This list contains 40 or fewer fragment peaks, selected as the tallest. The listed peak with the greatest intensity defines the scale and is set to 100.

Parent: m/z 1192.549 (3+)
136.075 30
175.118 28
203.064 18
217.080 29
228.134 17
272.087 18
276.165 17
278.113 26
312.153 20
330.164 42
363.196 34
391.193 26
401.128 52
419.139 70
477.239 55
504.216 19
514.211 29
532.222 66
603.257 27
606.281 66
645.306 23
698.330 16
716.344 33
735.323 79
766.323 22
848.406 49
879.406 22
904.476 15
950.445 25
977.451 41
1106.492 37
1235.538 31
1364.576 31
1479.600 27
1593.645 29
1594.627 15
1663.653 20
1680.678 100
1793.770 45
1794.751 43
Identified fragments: 175.118 is y1 | 276.165 is y2 | 363.196 is y3 | 477.239 is y4 | 606.281 is y5 | 735.323 is y6 | 848.406 is y7 | 977.451 is y8 | 1106.492 is y9 | 1235.538 is y10 | 1364.576 is y11 | 1479.600 is y12 | 1593.645 is y13 | 1680.678 is y14 | 1793.770 is y15 | 203.064 is b2 | 419.139 is b4 | 532.222 is b5 | 645.306 is b6 | 716.344 is b7 | 879.406 is b8 | 950.445 is b9 | 1663.653 is y14-NH3 | 272.087 is b3-H2O | 401.128 is b4-H2O | 514.211 is b5-H2O | 698.330 is b7-H2O | 217.080 is internal-SE | 228.134 is internal-NI | 278.113 is internal-YN | 312.153 is internal-SEI-H2O | 330.164 is internal-SEI | 391.193 is internal-LYN | 136.075 is imm Y
Putative peptide: SDSEIIAYALDTLYNIISNDEEEELEENSTR, very strong
Monoisotopic mass: 3574.6322 Da; Share of listed intensity explained: 90%; Backbone bonds with an ion: 22 of 30; Source protein: General vesicular transport factor p115 (Uso1, Q9Z1Z0); Protein's organism: Mus musculus; Observed mass: 3574.625 Da; Residues the ladder does not order: S1-D2, S3-E4, L10-I16

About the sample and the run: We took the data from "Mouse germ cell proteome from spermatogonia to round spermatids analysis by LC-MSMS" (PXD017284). Organism of origin: Mus musculus. Sample details: material: male germ cells; fraction: fraction 2. Digestion enzyme: trypsin. The peptide ions were fragmented by HCD; the mass spectrometer was Q Exactive HF.